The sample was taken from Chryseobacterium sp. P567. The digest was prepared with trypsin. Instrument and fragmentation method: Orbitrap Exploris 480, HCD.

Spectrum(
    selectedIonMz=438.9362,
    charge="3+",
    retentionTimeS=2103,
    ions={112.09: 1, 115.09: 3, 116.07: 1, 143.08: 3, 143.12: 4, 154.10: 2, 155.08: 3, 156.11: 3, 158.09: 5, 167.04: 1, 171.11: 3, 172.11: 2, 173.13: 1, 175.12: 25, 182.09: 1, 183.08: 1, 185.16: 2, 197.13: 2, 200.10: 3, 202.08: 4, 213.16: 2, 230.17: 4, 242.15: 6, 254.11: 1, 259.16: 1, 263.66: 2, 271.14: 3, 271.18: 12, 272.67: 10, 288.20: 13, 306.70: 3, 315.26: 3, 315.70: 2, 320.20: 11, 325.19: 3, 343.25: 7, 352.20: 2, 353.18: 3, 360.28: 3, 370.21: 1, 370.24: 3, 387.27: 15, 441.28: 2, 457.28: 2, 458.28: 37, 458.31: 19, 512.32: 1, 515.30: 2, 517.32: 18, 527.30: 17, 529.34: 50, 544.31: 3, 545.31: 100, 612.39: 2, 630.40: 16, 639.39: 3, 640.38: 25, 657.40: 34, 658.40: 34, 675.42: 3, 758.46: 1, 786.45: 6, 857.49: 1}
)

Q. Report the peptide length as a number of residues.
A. Peptide length = 10 residues.

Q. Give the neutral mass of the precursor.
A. A neutral mass of 1313.787 Da follows from (m/z − 1.00728) × 3.

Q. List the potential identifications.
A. [+229.1629]-LDSIQAAVLR
Probability correct: 99%

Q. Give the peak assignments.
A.
* 112.09 = imm(R-NH3)
* 115.09 = internal AA-CO
* 143.08 = internal AA
* 143.12 = internal AV-CO
* 158.09 = y1-NH3
* 171.11 = internal AV
* 172.11 = internal QA-CO
* 175.12 = y1
* 185.16 = internal VL-CO
* 200.10 = internal QA
* 213.16 = internal VL
* 230.17 = intact tag
* 242.15 = internal IQ
* 271.14 = internal QAA
* 271.18 = y2-NH3
* 288.20 = y2
* 315.26 = a1
* 343.25 = b1
* 370.21 = internal QAAV
* 370.24 = y3-NH3
* 387.27 = y3
* 441.28 = y4-NH3
* 458.28 = b2
* 458.31 = y4
* 512.32 = y5-NH3
* 517.32 = a3
* 527.30 = b3-H2O
* 529.34 = y5
* 545.31 = b3
* 630.40 = a4
* 657.40 = y6
* 658.40 = b4
* 758.46 = a5
* 786.45 = b5
* 857.49 = b6